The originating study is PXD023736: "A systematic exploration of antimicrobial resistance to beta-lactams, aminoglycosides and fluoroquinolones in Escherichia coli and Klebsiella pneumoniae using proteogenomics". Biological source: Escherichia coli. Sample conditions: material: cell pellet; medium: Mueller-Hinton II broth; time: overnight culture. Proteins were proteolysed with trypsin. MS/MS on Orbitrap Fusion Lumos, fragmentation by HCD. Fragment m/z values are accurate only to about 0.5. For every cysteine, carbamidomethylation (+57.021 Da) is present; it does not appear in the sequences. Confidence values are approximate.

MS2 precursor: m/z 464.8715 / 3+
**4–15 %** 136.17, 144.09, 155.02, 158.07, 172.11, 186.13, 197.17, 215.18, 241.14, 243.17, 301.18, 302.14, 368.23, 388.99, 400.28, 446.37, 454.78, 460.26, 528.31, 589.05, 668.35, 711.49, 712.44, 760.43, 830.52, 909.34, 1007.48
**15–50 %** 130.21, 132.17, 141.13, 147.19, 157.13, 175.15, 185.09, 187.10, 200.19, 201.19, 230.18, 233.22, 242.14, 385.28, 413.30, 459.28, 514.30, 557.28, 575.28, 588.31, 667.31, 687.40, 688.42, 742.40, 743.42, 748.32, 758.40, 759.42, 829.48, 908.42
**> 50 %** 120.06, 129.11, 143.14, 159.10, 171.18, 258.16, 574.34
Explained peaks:
129.11	b2
136.17	immonium Y
147.19	y1
159.10	immonium W
200.19	b3
368.23	b4-H2O
413.30	y3
454.78	y7^2+
459.28	parent-H2O^3+
528.31	y4
748.32	y6
908.42	y7
909.34	y7 isotope
1007.48	y8
Shortlist:
1. GAAWVCGYDHEK | 99%
Modifications: only the fixed ones; Elemental formula: C61H85N17O19S; Calculated mass: 1391.5928 Da; Precursor mass error: -0.1 ppm; Intensity explained: 22%; Protein match: Formate hydrogenlyase subunit 3 (hycC, P16429); Residues: 532-543; Species: Escherichia coli; Neutral mass: 1391.593 Da; Order taken from the database: G1-A2, G7-Y8, H10-E11